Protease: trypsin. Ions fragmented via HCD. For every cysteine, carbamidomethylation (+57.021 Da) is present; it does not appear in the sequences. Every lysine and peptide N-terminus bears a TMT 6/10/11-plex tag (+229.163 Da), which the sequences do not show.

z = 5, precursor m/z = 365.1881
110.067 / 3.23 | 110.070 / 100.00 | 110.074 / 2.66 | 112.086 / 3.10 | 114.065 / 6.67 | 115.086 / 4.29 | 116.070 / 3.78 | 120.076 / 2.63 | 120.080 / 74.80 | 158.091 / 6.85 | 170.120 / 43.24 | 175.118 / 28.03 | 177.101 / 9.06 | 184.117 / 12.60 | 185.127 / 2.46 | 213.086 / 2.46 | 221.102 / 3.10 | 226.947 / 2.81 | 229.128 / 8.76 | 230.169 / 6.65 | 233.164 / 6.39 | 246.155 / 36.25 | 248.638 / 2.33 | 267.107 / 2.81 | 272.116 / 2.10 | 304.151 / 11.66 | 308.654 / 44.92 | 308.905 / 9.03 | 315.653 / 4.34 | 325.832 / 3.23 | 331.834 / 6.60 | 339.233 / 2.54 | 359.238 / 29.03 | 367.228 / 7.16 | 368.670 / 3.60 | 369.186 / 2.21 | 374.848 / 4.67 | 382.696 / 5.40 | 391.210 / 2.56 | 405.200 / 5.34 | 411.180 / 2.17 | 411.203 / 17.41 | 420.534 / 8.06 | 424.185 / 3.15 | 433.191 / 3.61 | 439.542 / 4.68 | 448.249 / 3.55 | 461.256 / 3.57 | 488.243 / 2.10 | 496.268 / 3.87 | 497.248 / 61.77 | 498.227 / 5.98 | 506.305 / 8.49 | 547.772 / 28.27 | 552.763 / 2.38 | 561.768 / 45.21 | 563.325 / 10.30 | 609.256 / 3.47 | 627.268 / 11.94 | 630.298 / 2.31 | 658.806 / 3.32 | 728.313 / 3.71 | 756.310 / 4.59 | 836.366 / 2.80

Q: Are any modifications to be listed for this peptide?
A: No modifications to list.

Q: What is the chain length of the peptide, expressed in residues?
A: Peptide length = 13 residues.

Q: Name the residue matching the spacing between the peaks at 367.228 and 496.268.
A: The difference is 129.040, which corresponds to glutamate (E), residue mass 129.043.

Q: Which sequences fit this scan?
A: HEERPDEHGFIAR (0.99)

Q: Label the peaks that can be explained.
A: 110.070 -> imm. H, 120.080 -> imm. F, 497.248 -> b6^2, 561.768 -> b7^2, 246.155 -> y2, 359.238 -> y3, 175.118 -> y1, 184.117 -> b1^2, 304.151 -> b3-H2O^2, 563.325 -> y5, 229.128 -> y2-NH3, 506.305 -> y4, 420.534 -> b8^3, 367.228 -> b1, 158.091 -> y1-NH3, 230.169 -> whole tag, 331.834 -> b6^3, 498.227 -> internal ERPD, 382.696 -> b4-NH3^2, 439.542 -> b9^3, 374.848 -> b7^3, 496.268 -> b2, 658.806 -> b9^2, 112.086 -> imm. R-NH3, 267.107 -> internal EH, 391.210 -> b4^2, 339.233 -> a1, 185.127 -> internal IA, 213.086 -> internal PD, 552.763 -> b7-H2O^2, 248.638 -> b2^2, 630.298 -> b8^2, 369.186 -> internal RPD, 488.243 -> b6-H2O^2

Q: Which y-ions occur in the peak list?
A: y1, y2, y3, y4 and y5.